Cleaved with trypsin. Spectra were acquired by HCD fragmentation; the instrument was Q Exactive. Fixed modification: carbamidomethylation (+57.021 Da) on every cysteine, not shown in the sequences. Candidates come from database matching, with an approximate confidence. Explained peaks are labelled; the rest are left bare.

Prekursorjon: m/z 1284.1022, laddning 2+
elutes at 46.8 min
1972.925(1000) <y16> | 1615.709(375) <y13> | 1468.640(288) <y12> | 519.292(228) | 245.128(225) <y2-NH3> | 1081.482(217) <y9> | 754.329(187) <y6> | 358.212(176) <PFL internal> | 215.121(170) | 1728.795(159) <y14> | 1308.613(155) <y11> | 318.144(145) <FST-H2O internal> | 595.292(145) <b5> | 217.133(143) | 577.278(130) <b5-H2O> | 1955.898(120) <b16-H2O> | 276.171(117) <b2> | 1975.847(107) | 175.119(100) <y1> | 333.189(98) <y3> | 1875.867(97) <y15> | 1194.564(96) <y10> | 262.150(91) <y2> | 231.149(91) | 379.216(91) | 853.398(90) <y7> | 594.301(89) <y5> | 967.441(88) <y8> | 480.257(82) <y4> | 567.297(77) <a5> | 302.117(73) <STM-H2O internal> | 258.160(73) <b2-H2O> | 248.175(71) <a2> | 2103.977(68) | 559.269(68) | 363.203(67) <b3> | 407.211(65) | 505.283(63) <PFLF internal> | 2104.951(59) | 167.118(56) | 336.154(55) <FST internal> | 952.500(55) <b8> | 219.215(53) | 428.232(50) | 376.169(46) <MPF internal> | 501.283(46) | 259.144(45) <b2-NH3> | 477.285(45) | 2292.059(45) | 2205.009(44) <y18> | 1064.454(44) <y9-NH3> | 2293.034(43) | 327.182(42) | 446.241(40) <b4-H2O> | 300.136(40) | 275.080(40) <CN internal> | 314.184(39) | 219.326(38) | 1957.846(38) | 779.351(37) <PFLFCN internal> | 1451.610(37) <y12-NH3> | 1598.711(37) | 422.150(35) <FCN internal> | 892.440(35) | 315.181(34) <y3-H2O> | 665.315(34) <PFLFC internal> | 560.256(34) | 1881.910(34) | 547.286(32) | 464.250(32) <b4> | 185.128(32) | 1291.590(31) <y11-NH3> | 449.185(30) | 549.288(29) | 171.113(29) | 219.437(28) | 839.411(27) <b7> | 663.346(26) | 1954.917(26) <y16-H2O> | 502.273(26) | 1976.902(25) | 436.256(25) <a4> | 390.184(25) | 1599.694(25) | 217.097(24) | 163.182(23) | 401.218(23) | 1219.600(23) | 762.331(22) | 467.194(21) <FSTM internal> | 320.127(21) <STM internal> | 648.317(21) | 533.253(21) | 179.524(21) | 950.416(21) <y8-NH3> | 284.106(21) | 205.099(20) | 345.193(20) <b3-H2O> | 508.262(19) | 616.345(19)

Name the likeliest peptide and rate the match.
* KFSTMPFLFCNINNVCNFASR 99%

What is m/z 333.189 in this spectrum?
m/z 333.189 represents y3, namely the last 3 residues (ASR), charge 1+.

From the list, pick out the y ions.
y1, y2, y3, y4, y5, y6, y7, y8, y9, y10, y11, y12, y13, y14, y15, y16 and y18.